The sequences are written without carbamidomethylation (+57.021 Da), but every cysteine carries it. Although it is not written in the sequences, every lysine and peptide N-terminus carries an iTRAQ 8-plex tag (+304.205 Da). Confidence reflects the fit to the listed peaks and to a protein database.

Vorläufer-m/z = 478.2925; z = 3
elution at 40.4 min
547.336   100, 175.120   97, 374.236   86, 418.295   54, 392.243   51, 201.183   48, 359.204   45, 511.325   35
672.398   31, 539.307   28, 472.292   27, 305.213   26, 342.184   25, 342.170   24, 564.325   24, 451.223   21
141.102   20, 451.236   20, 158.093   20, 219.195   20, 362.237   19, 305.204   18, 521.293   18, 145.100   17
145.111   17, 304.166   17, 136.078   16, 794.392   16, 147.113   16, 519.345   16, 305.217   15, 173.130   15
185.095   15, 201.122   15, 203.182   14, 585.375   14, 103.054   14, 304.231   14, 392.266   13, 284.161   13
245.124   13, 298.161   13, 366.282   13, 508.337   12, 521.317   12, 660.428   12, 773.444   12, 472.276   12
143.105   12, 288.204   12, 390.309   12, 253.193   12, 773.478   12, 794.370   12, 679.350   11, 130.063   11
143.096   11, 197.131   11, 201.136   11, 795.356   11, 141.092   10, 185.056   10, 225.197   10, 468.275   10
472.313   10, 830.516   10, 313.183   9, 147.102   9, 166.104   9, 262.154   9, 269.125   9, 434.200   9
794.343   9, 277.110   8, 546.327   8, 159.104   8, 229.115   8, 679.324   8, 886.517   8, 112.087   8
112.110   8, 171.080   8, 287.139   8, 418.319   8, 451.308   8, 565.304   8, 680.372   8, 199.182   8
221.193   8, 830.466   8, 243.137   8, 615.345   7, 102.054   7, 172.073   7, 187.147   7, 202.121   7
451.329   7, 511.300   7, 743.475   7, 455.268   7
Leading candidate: IEITSLLPSR, probability 0.99
Error: -3.3 ppm | Matched intensity: 31% | Bonds covered: 9 of 9 | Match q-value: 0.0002 | From protein: Nucleoporin 43 (NUP43, A0ABI7XIC3) | Order not shown by the fragments: none
Assignments: y1 175.120 | y2 262.154 | y3 359.204 | y4 472.292 | y5 585.375 | y6 672.398 | y7 773.444 | b1 418.295 | b2 547.336 | b3 660.428 | y1-NH3 158.093 | y2-NH3 245.124 | y4-NH3 455.268 | b4-H2O 743.475 | a1 390.309 | a2 519.345 | imm E 102.054 | imm R-NH3 112.087 | tag ion 305.213

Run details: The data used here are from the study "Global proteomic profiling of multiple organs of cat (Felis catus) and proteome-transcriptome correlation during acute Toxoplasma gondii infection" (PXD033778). The sample was obtained from Felis catus. Sample conditions: time: 7 days post-infection. Digestion enzyme: trypsin. Measurements were performed with TripleTOF 5600 as the instrument.